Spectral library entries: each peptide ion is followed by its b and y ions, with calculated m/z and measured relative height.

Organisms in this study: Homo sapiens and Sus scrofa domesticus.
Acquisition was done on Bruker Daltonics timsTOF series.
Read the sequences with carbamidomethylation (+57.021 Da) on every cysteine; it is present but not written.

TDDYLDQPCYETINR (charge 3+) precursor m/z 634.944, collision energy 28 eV
1180.542  1488 y9
1108.425  2500 b9
1052.483  3215 y8
955.430  3215 y7
948.395  3630 b8
851.342  1250 b7
795.400  7021 y6
723.283  2084 b6
704.830  6431 y11++
632.336  10000 y5
608.256  4226 b5
526.745  9346 y8++
503.294  5713 y4
495.172  2917 b4
402.246  3691 y3
332.109  7319 b3

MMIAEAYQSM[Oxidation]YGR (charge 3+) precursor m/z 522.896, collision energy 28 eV
1191.510  8042 y10
920.393  5977 y7
757.330  8369 y6
647.289  4783 b6
629.271  7500 y5
576.252  7280 b5
542.239  6089 y4
447.209  10000 b4
395.204  5435 y3

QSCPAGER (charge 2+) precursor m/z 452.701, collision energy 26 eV
776.336  5381 y7
689.304  1854 y6
601.240  327 b6
529.273  10000 y5
432.220  2981 y4
376.129  1527 b3
361.183  1091 y3

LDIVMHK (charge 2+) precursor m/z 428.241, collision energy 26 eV
742.392  9204 y6
627.365  10000 y5
572.311  1514 b5
514.281  5459 y4
441.271  2471 b4
415.212  8325 y3
342.202  2668 b3
284.172  2949 y2
229.118  3945 b2